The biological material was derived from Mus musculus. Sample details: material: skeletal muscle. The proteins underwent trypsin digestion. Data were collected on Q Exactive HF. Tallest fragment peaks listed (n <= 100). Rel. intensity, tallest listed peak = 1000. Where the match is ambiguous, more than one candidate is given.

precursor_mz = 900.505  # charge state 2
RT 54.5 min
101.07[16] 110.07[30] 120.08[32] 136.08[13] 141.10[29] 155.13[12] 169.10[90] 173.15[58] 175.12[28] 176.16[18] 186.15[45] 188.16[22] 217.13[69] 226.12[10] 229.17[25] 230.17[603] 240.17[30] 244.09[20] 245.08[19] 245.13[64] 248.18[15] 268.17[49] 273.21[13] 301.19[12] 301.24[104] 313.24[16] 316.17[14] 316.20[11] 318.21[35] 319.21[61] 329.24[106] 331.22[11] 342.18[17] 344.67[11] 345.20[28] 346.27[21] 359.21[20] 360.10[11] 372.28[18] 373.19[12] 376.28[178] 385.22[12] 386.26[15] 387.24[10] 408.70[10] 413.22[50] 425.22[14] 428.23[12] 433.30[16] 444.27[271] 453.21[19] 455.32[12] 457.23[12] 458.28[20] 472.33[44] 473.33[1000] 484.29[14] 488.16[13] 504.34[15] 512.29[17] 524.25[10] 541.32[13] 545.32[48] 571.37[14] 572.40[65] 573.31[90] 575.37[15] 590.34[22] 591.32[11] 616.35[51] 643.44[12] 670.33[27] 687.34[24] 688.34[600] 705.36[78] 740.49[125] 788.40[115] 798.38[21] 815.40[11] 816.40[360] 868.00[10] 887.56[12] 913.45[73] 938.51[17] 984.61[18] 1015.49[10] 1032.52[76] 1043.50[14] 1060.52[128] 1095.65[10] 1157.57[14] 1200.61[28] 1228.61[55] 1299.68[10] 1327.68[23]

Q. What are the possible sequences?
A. [+229.1629]-VDEDQPFPAVPK[+229.1629] (very high)

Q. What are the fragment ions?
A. 376.28 y1 +K[+229.1629]; 473.33 y2 +P; 572.40 y3 +V; 643.44 y4 +A; 740.49 y5 +P; 887.56 y6 +F; 984.61 y7 +P; 329.24 b1 +[+229.1629]-V; 444.27 b2 +D; 573.31 b3 +E; 688.34 b4 +D; 816.40 b5 +Q; 913.45 b6 +P; 1060.52 b7 +F; 1157.57 b8 +P; 1228.61 b9 +A; 1327.68 b10 +V; 455.32 y2-H2O; 484.29 y7-NH3++; 1095.65 y8-NH3; 670.33 b4-H2O; 798.38 b5-H2O; 1043.50 b7-NH3; 301.24 a1; 545.32 a3; 788.40 a5; 1032.52 a7; 1200.61 a9; 1299.68 a10; 141.10 int. PA-CO; 169.10 int. PA; 217.13 int. PF-CO; 226.12 int. QP; 244.09 int. DQ; 245.08 int. DE; 245.13 int. PF; 268.17 int. PAV; 316.17 int. FPA; 342.18 int. PFP; 360.10 int. DED; 373.19 int. QPF; 413.22 int. PFPA; 488.16 int. DEDQ; 512.29 int. PFPAV; 101.07 imm Q; 120.08 imm F; 230.17 whole tag